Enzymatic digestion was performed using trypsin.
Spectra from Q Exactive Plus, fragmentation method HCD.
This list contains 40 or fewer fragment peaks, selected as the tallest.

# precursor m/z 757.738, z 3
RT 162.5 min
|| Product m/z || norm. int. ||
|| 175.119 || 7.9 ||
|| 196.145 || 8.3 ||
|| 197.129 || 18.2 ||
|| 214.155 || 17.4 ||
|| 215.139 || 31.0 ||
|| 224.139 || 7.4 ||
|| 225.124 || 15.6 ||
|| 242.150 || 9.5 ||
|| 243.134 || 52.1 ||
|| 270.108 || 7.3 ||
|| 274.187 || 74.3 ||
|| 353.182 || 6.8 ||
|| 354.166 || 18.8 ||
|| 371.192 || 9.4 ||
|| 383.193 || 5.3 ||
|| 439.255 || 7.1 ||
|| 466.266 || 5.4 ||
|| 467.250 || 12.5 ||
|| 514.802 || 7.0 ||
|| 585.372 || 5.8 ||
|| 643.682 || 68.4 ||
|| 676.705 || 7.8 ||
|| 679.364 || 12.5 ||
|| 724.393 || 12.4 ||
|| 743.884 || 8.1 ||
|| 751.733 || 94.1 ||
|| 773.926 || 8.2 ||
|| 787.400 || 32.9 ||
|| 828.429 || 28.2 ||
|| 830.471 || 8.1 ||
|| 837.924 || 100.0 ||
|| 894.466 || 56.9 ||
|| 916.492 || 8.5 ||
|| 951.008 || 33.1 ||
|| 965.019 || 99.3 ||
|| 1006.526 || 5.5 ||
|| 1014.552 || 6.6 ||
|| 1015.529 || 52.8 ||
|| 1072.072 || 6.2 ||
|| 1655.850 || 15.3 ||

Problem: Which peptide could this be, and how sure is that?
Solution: QLELLTSEAEESRQQLAGLR, probability 0.99

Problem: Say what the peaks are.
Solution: 175.119 = y1 | 514.802 = y9^2 | 679.364 = y12^2 | 787.400 = y14^2 | 837.924 = y15^2 | 894.466 = y16^2 | 951.008 = y17^2 | 1015.529 = y18^2 | 1072.072 = y19^2 | 242.150 = b2 | 371.192 = b3 | 1006.526 = y18-H2O^2 | 224.139 = b2-H2O | 225.124 = b2-NH3 | 353.182 = b3-H2O | 354.166 = b3-NH3 | 466.266 = b4-H2O | 467.250 = b4-NH3 | 214.155 = a2 | 751.733 = precursor-H2O^3 | 197.129 = internal LT-H2O | 215.139 = internal LT | 243.134 = internal LE

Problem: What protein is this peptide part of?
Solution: Protein lava lamp (lva, Q8MSS1), residues 1485 to 1504.